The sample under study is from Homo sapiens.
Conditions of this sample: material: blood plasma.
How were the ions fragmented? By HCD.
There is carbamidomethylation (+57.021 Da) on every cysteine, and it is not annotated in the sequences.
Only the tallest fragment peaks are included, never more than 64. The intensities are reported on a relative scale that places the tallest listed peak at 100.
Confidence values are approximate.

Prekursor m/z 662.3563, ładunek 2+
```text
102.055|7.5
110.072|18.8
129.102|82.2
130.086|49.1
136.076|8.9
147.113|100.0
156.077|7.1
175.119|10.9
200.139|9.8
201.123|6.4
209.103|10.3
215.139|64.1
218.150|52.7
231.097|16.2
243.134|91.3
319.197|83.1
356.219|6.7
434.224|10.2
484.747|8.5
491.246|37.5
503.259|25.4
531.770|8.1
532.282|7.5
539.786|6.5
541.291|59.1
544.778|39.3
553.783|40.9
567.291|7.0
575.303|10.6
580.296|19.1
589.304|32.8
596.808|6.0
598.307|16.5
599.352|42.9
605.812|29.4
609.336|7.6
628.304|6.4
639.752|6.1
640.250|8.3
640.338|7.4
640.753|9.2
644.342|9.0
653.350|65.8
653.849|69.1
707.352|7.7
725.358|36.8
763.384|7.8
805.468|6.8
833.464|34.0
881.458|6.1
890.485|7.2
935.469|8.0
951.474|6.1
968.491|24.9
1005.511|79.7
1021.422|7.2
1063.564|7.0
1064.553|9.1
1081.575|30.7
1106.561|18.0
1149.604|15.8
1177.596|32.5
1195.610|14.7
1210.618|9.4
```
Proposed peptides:
1. LELSRPHGDTAK (0.99)
Calculated mass: 1322.6943 Da
Precursor error: +2.9 ppm
Share of listed intensity explained: 88%
Protein's organism: Homo sapiens
Observed mass: 1322.698 Da
Labelled peaks: 102.06 [imm(E)], 110.07 [imm(H)], 129.10 [y(1)-18], 130.09 [y(1)-17], 147.11 [y(1)], 200.14 [y(2)-18], 201.12 [y(2)-17], 215.14 [a(2)], 218.15 [y(2)], 243.13 [b(2)], 319.20 [y(3)], 356.22 [b(3)], 434.22 [y(4)], 484.75 [y(9)^2], 491.25 [y(5)], 503.26 [b(9)^2], 532.28 [y(10)-18^2], 541.29 [y(10)^2], 544.78 [b(10)-18^2], 553.78 [b(10)^2], 580.30 [b(11)-18^2], 589.30 [b(11)^2], 596.81 [y(11)-18^2], 599.35 [b(5)], 605.81 [y(11)^2], 628.30 [y(6)], 653.35 [p-18^2], 653.85 [p-18^2 isotope], 707.35 [y(7)-18], 725.36 [y(7)], 805.47 [a(7)], 833.46 [b(7)], 881.46 [y(8)], 890.49 [b(8)], 968.49 [y(9)], 1005.51 [b(9)], 1063.56 [y(10)-18], 1064.55 [y(10)-17], 1081.58 [y(10)], 1106.56 [b(10)], 1149.60 [a(11)], 1177.60 [b(11)], 1210.62 [y(11)]